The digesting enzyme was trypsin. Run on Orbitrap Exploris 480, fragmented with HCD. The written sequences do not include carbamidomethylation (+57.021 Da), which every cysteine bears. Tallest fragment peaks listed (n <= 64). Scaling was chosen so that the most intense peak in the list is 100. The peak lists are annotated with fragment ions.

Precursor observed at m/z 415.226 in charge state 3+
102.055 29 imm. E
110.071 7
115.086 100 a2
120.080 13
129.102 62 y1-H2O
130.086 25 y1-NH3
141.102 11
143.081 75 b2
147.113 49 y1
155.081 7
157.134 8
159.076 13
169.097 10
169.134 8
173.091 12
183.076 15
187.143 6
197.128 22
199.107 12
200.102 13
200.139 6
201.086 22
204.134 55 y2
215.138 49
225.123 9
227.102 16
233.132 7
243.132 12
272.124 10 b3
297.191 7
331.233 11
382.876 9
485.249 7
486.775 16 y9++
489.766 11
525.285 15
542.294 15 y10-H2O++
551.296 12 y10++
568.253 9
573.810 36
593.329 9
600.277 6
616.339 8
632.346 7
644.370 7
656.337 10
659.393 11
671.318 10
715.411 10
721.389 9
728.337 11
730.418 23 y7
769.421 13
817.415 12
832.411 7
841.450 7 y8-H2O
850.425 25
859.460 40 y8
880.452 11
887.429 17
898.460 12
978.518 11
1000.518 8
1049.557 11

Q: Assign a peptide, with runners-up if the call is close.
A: AAEIEALRADGK (confidence 0.99)
Likely also present: VPAKEQFDAIK [z=3] - 197.128 is b2, 331.233 is y3, 593.329 is y5, 721.389 is y6, 850.425 is y7, 978.518 is y8, 1049.557 is y9